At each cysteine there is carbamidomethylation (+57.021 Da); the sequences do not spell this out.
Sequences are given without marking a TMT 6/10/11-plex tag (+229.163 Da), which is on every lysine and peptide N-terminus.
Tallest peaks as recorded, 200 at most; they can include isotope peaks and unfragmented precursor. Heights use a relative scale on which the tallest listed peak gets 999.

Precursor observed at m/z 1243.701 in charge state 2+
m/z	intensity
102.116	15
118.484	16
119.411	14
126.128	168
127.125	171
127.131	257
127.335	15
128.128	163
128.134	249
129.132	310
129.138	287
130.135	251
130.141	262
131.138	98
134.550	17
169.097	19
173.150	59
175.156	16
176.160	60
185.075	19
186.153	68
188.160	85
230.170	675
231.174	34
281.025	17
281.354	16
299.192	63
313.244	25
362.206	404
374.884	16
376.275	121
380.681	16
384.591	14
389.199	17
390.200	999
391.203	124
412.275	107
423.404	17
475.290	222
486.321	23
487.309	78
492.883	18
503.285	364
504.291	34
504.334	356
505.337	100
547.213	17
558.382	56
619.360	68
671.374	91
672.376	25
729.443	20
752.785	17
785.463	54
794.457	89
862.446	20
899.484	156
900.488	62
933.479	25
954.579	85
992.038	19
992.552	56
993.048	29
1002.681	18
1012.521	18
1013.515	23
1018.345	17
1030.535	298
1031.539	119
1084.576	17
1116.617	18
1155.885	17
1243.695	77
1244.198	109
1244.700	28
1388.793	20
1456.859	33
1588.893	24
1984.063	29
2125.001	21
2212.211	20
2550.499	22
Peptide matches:
- CIPALDSLKPANEDQK (confidence 99%)
Monoisotopic mass: 2485.3819 Da; Cleavages seen: 10 of 15; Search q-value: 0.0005; From protein: 60 kDa heat shock protein, mitochondrial (Hspd1, P63038); Location: 447-462
Interpreted peaks: 126.128 [reporter], 127.125 [reporter], 127.131 [reporter], 128.128 [reporter], 128.134 [reporter], 129.132 [reporter], 129.138 [reporter], 130.135 [reporter], 130.141 [reporter], 131.138 [reporter], 169.097 [internal PA], 230.170 [whole tag], 231.174 [whole tag iso1], 362.206 [a1], 376.275 [y1], 390.200 [b1], 391.203 [b1 iso1], 475.290 [a2], 486.321 [y2-H2O], 487.309 [y2-NH3], 503.285 [b2], 504.291 [b2 iso1], 504.334 [y2], 505.337 [y2 iso1], 558.382 [internal SLK], 619.360 [y3], 671.374 [b4], 672.376 [b4 iso1], 794.457 [y10++], 862.446 [y5], 899.484 [b6], 900.488 [b6 iso1], 933.479 [y6], 992.038 [b14++], 992.552 [y14++], 993.048 [y14++ iso1], 1012.521 [y7-H2O], 1013.515 [y7-NH3], 1030.535 [y7], 1031.539 [y7 iso1], 1243.695 [precursor++], 1244.198 [precursor++ iso1], 1244.700 [precursor++ iso2], 1456.859 [b9]

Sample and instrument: This one is from Mus musculus. Proteome profiling of tibialis anterior muscle from wild-type C57BL/6 mice and two dystrophin-deficient Duchenne muscular dystrophy models (mdx and mdx52) at three ages, with three mice per group. Each age was analysed as one TMT10 set containing all three genotypes, then fractionated by peptide isoelectric focusing. Experimental condition: strain: C57BL/6 background; material: tibialis anterior muscle; health: mixed: healthy and Duchenne muscular dystrophy models; multiplexed genotypes: wild type, mdx, mdx52 (3 mice each); fraction: IEF fraction 57. Proteolysis was carried out with trypsin. Spectra from Q Exactive, fragmentation method HCD.